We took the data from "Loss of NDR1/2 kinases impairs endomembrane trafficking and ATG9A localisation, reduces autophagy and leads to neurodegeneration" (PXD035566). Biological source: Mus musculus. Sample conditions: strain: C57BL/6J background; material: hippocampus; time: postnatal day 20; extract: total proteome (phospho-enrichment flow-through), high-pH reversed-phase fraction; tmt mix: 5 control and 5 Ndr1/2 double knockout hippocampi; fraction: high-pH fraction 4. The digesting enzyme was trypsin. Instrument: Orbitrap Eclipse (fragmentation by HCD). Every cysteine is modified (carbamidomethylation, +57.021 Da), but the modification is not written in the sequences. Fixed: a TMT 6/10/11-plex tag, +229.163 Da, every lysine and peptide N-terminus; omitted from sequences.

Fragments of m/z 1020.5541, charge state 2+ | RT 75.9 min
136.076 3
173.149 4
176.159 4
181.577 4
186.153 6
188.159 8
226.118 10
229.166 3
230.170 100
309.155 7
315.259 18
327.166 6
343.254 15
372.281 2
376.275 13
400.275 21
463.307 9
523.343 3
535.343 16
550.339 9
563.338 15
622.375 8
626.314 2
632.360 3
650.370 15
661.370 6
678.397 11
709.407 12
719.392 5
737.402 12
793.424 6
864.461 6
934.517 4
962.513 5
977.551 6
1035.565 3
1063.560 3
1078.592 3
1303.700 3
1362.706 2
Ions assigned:
* 376.275 = y1
* 463.307 = y2
* 550.339 = y3
* 678.397 = y4
* 793.424 = y5
* 864.461 = y6
* 977.551 = y7
* 1078.592 = y8
* 1303.700 = y10
* 343.254 = b1
* 400.275 = b2
* 563.338 = b3
* 650.370 = b4
* 737.402 = b5
* 962.513 = b7
* 1063.560 = b8
* 1362.706 = b11
* 661.370 = y4-NH3
* 632.360 = b4-H2O
* 719.392 = b5-H2O
* 315.259 = a1
* 372.281 = a2
* 535.343 = a3
* 622.375 = a4
* 709.407 = a5
* 934.517 = a7
* 1035.565 = a8
* 226.118 = PQ internal
* 309.155 = PQT-H2O internal
* 327.166 = PQT internal
* 626.314 = PQTLAD internal
* 136.076 = immonium Y
* 230.170 = whole tag
Sequence: IGYSSPQTLADQSSK - firm
Modifications: only the fixed ones; Chemical formula: C83[13C]8H148N20[15N]2O30; Calculated monoisotopic mass: 2039.0941 Da; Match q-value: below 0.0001; Observed mass: 2039.094 Da